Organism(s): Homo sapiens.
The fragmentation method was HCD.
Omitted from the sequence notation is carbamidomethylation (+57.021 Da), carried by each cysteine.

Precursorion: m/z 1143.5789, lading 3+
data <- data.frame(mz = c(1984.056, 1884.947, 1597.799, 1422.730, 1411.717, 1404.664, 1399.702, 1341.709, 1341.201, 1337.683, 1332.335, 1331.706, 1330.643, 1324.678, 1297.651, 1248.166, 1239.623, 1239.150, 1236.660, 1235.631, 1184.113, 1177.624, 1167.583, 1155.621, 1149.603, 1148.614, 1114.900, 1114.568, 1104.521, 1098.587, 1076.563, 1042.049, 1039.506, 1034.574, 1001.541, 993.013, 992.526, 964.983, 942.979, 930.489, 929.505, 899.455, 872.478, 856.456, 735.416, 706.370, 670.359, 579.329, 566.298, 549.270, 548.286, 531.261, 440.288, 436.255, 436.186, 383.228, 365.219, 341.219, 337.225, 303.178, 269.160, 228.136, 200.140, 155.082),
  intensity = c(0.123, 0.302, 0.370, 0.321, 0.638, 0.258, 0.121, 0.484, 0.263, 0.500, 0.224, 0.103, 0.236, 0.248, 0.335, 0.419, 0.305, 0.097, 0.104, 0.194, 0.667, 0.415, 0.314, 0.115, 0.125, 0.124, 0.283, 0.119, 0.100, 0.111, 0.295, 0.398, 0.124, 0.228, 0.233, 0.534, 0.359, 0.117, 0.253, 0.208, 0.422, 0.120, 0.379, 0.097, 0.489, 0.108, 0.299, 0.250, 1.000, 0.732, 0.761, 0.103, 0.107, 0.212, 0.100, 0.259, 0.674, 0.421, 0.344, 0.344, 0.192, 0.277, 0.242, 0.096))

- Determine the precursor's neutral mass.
  Using (m/z − 1.00728) × 3, the mass is 3427.715 Da.

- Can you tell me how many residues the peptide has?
  It contains 32 residues.

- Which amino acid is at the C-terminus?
  Arginine [R].

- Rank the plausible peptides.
  - SPQGSQYSVQGNLVVSSLWSFTFGHGVFSGLR (99%)

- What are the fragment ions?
  579.329 [y5] | 735.416 [y7] | 872.478 [y8] | 929.505 [y9] | 1076.563 [y10] | 1177.624 [y11] | 1324.678 [y12] | 1411.717 [y13] | 706.370 [y13^2] | 1597.799 [y14] | 899.455 [y16^2] | 1884.947 [y17] | 942.979 [y17^2] | 992.526 [y18^2] | 1042.049 [y19^2] | 1098.587 [y20^2] | 1155.621 [y21^2] | 1184.113 [y22^2] | 1248.166 [y23^2] | 1341.201 [y25^2] | 1422.730 [y26^2] | 1114.568 [y31^3] | 1239.150 [y23-H2O^2] | 1239.623 [y23-NH3^2] | 436.186 [internal GSQY] | 1114.900 [y31^3 M+1] | 1341.709 [y25^2 M+1]